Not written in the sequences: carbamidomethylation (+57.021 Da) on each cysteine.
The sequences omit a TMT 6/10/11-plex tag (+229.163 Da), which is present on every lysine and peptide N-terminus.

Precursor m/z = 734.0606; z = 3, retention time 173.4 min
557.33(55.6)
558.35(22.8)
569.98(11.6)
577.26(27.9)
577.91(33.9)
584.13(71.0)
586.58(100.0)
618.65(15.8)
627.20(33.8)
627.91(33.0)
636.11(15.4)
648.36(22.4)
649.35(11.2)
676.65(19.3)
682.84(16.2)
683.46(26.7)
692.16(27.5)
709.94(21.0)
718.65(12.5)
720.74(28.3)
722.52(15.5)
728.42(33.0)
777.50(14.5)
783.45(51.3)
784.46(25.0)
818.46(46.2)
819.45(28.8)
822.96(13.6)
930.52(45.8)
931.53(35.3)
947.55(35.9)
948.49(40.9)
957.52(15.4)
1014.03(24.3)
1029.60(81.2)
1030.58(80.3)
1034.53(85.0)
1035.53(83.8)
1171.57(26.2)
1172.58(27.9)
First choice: DLVPEFVHSEGLSCLIR, probability 0.99
Mods: only the fixed ones
Mass error: +1.8 ppm
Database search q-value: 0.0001
From protein: FH1/FH2 domain-containing protein 1 (FHOD1, Q9Y613)
Residues the ladder does not order: D1-V3, P4-E5, S13-I16
Peak labels: b3+ at 557.33; b3+ isotope at 558.35; y10-H2O++ at 577.26; b8++ at 584.13; y10++ at 586.58; b9++ at 627.20; y11++ at 636.11; y5+ at 648.36; y5+ isotope at 649.35; b10-H2O++ at 682.84; b10++ at 692.16; b11++ at 720.74; prec-H2O+++ at 728.42; b5+ at 783.45; b5+ isotope at 784.46; y7+ at 818.46; y7+ isotope at 819.45; b6+ at 930.52; y8+ at 947.55; b16++ at 1014.03; b7+ at 1029.60; y9+ at 1034.53; y10+ at 1171.57

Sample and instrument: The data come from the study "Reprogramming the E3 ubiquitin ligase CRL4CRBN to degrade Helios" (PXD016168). The sample originates from Homo sapiens. Protease: trypsin. Instrument: Orbitrap Fusion Lumos, CID. Expect fragment mass errors of up to 0.5 m/z.